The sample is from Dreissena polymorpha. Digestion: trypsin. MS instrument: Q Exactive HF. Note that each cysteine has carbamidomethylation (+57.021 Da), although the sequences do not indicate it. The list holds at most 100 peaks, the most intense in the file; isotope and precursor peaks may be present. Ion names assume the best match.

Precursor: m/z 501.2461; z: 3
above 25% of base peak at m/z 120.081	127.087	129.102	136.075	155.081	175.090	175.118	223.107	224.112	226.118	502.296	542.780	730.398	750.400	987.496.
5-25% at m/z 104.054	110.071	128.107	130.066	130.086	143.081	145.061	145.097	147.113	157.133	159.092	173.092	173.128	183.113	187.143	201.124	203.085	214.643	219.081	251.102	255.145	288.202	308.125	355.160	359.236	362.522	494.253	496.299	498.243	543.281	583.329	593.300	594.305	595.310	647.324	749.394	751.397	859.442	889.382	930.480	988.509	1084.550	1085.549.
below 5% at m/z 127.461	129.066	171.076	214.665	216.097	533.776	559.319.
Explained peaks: y1 +R (175.118) | y2 +L (288.202) | y3 +A (359.236) | y4 +H (496.299) | y5 +S (583.329) | y6 +F (730.398) | y7 +E (859.442) | y8 +A (930.480) | y9 +G (987.496) | y9++ (494.253) | y10 +P (1084.550) | y10++ (542.780) | b2 +AM (203.085) | y10-H2O++ (533.776) | a2 (175.090) | int(SGA) (216.097) | int(GAP) (226.118) | int(PGAE) (355.160) | imm. M (104.054) | imm. H (110.071) | imm. F (120.081) | y10++ isotope (543.281) | y10 isotope (1085.549)
Sequence: AMSGAPGAEFSHALR
Conf.: confident
Competing matches: none close
Formula: C64H100N20O20S | Monoisotopic mass: 1500.7143 Da | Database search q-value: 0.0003